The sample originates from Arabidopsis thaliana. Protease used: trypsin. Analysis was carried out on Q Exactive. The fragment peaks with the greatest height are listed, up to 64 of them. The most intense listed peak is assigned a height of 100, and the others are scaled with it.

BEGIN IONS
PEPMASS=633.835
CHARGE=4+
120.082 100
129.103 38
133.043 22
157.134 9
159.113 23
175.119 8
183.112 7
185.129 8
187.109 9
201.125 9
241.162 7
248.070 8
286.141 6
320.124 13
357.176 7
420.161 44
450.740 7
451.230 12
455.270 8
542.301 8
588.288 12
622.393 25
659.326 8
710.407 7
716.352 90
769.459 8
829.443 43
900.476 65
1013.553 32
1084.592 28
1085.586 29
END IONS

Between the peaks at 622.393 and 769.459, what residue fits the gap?
Observed difference: 147.066. Matching residue: phenylalanine (F). Residue mass: 147.068.

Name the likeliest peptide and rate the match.
SVKPPIFSC(cam)FGDIALAIGAHFER (confidence 99%)

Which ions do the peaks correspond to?
immonium F	120.082
immonium C(cam)	133.043
int(IA-CO)	157.134
a2	159.113
y1	175.119
int(IA)	185.129
b2	187.109
int(SC(cam))	248.070
int(GDI)	286.141
int(FGD)	320.124
int(GDIA)	357.176
y8++	450.740
y3	451.230
int(PPIFS)	542.301
y4	588.288
b6	622.393
y5	659.326
y6	716.352
b7	769.459
y7	829.443
y8	900.476
y9	1013.553
y10	1084.592
y10 13C	1085.586

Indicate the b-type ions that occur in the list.
b2, b6 and b7.

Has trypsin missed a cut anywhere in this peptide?
There are none.

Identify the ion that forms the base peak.
Ion immonium F is the peak at m/z 120.082: the immonium ion of phenylalanine.